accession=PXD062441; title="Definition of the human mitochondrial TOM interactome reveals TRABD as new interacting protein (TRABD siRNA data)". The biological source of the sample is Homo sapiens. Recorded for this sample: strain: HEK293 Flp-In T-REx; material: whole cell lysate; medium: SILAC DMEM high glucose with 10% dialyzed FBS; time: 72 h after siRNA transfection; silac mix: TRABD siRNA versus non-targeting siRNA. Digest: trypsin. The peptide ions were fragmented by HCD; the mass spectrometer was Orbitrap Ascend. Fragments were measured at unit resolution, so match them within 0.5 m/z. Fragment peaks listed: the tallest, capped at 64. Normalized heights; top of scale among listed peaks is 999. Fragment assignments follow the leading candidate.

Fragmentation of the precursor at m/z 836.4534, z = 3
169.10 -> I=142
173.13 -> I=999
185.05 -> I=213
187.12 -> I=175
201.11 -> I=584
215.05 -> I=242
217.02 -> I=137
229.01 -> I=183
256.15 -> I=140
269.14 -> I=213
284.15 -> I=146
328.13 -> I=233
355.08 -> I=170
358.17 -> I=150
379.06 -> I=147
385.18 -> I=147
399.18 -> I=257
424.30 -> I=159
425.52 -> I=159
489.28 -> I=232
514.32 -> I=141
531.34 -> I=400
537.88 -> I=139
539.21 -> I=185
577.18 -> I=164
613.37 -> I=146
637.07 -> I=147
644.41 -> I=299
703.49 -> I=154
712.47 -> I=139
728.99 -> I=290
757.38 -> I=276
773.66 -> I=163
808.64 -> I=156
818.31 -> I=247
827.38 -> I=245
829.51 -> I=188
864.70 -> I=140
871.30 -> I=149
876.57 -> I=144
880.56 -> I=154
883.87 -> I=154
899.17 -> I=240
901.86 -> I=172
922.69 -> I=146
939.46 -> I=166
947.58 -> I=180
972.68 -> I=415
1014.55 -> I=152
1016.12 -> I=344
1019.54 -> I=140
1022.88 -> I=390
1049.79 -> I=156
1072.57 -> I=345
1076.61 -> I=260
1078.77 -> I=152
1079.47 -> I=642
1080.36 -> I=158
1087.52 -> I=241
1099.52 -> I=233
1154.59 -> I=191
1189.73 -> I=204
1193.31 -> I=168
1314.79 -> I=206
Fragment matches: 284.15 y2; 424.30 b3; 489.28 b8^2; 829.51 b14^2; 880.56 b7; 947.58 y9; 1076.61 b9 or y10; 1189.73 b10
First choice: AWR(+10)DPDEPVLLEEPVVLALAEK(+8)
Reliability: 45%